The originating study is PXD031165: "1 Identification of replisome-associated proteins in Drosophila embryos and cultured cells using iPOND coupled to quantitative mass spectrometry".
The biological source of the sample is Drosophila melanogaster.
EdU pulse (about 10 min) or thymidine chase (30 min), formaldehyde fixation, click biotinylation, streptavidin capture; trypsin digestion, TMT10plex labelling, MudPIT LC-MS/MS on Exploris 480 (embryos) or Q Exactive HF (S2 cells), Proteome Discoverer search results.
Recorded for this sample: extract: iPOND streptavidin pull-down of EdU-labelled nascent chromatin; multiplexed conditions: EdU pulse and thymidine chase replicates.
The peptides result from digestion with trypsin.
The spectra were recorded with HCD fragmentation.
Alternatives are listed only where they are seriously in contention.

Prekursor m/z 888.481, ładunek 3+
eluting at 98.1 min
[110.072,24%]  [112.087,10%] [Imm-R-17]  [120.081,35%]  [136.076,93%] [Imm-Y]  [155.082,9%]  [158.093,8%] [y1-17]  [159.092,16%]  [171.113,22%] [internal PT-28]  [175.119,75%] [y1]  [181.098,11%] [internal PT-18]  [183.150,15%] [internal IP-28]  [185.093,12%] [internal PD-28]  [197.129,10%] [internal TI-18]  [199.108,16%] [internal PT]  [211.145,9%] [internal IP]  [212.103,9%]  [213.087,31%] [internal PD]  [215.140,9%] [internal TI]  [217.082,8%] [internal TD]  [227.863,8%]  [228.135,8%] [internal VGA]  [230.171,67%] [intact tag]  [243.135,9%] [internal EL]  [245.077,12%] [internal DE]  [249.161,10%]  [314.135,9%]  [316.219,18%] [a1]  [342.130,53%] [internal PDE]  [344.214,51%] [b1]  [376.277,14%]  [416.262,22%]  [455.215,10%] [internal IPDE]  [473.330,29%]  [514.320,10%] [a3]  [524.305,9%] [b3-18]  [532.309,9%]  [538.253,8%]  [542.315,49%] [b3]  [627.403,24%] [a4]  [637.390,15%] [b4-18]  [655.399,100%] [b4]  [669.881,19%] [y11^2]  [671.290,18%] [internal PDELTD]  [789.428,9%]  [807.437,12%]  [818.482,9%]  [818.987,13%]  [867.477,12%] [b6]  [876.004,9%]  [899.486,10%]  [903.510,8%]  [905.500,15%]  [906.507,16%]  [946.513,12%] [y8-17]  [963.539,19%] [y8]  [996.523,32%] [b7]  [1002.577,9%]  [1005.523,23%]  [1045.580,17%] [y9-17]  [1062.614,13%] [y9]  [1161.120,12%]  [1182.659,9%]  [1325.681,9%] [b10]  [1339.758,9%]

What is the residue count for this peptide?
It has 21 residues.

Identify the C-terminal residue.
Arginine [R].

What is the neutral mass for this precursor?
Applying (m/z − 1.00728) × 3 yields 2662.421 Da.

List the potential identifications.
[TMT6plex]-NPTIPDELTDYIVGAYVELRR
Reliability: firm, 99%

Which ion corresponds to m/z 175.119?
Ion: y1. m/z: 175.119. Corresponds to the last residue (R), charge 1+.

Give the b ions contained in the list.
b1, b3, b4, b6, b7 and b10.

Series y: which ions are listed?
y1, y8, y9 and y11.

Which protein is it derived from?
DNA replication licensing factor Mcm7 (Mcm7, Q9XYU0), residues 570 to 590.